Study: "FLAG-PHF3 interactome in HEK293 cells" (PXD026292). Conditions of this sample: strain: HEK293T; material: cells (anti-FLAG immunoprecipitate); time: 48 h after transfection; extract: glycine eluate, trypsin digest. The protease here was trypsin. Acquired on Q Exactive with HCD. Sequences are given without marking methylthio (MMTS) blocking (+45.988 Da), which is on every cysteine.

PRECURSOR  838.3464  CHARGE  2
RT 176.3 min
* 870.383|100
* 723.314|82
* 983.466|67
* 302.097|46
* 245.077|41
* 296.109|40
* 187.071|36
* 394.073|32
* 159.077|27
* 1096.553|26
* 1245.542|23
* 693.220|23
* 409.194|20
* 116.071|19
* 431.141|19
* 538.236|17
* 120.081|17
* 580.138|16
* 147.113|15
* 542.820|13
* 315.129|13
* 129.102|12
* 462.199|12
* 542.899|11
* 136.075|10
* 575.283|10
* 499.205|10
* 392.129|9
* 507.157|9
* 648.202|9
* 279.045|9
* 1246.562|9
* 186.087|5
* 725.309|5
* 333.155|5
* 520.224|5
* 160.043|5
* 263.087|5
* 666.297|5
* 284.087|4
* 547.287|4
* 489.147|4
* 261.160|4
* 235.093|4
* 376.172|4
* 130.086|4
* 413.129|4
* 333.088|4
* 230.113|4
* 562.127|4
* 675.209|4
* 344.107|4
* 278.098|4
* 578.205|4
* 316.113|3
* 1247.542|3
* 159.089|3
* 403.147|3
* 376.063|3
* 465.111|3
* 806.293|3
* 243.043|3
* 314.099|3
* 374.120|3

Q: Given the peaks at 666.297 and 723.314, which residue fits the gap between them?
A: The spacing comes out at 57.017. That corresponds to glycine (G), residue mass 57.021.

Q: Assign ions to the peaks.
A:
m/z 147.113: y1
m/z 296.109: y2
m/z 409.194: y3
m/z 538.236: y4
m/z 666.297: y5
m/z 723.314: y6
m/z 870.383: y7
m/z 983.466: y8
m/z 1096.553: y9
m/z 1245.542: y10
m/z 187.071: b2
m/z 302.097: b3
m/z 431.141: b4
m/z 580.138: b5
m/z 693.220: b6
m/z 129.102: y1-H2O
m/z 130.086: y1-NH3
m/z 278.098: y2-H2O
m/z 520.224: y4-H2O
m/z 284.087: b3-H2O
m/z 413.129: b4-H2O
m/z 562.127: b5-H2O
m/z 675.209: b6-H2O
m/z 159.077: a2
m/z 403.147: a4
m/z 186.087: internal GQ
m/z 235.093: internal CL-CO
m/z 245.077: internal DE
m/z 261.160: internal LF
m/z 263.087: internal CL
m/z 279.045: internal EC
m/z 315.129: internal GQE
m/z 316.113: internal ADE
m/z 333.155: internal FGQ
m/z 374.120: internal ECL-H2O
m/z 376.063: internal DEC-H2O
m/z 376.172: internal CLL
m/z 392.129: internal ECL
m/z 394.073: internal DEC
m/z 462.199: internal FGQE
m/z 465.111: internal ADEC
m/z 507.157: internal DECL
m/z 120.081: imm. F

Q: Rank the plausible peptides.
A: DADECLLFGQEICK
Confidence in the match: secure